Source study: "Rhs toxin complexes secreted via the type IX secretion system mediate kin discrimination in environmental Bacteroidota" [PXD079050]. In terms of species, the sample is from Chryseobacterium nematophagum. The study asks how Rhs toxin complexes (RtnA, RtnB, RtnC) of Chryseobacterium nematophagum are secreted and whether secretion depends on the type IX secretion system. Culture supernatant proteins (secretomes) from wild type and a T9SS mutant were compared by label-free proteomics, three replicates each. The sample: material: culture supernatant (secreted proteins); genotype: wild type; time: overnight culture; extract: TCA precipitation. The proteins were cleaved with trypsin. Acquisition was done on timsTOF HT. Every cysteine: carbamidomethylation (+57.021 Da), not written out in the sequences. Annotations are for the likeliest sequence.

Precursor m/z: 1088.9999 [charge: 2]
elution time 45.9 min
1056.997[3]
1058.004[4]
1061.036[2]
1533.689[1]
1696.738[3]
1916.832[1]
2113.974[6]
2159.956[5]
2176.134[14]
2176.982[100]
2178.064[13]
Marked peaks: [(2176.98, "p+"), (1696.74, "y13+"), (1057.00, "p-CH4SO++"), (1916.83, "y15+"), (1533.69, "y12+")]
Leading candidate: LFGYYTDHNGFM[+15.9949]YIYTR
Probability correct: 60%
Competing matches: nothing close
Observed mass: 2175.985 Da